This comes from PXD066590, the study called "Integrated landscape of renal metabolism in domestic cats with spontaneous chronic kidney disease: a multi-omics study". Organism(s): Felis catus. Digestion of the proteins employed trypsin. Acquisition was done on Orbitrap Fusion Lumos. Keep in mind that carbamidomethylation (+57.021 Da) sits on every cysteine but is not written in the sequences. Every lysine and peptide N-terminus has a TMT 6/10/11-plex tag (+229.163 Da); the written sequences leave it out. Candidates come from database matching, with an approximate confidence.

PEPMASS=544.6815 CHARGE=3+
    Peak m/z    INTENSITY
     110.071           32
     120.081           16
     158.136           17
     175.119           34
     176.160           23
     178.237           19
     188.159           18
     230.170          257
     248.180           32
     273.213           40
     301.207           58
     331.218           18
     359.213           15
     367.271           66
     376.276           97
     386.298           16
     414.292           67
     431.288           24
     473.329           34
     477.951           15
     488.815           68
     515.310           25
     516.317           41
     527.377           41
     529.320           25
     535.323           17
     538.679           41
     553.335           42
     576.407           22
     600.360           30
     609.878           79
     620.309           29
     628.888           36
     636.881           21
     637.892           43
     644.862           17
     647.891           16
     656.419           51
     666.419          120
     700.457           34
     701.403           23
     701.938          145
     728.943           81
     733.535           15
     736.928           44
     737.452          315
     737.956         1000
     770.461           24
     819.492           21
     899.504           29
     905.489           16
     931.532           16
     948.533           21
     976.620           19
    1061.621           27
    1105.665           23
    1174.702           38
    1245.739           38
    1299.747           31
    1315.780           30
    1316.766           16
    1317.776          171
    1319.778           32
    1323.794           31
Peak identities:
* 230.170 = cleaved tag
* 273.213 = a1
* 301.207 = b1
* 367.271 = y2++
* 376.276 = y1
* 386.298 = a2
* 414.292 = b2
* 488.815 = y4++
* 527.377 = b3
* 538.679 = p-H2O+++
* 553.335 = y5++
* 609.878 = y6++
* 628.888 = b7++
* 656.419 = b4
* 666.419 = y7++
* 733.535 = y2
* 770.461 = b5
* 899.504 = b6
* 976.620 = y4
* 1105.665 = y5
Possible peptides:
- ALLENEKK | firm
Theoretical neutral mass: 1631.0226 Da; Mass error: +0.0 ppm; Intensity explained: 30%; Measured neutral mass: 1631.023 Da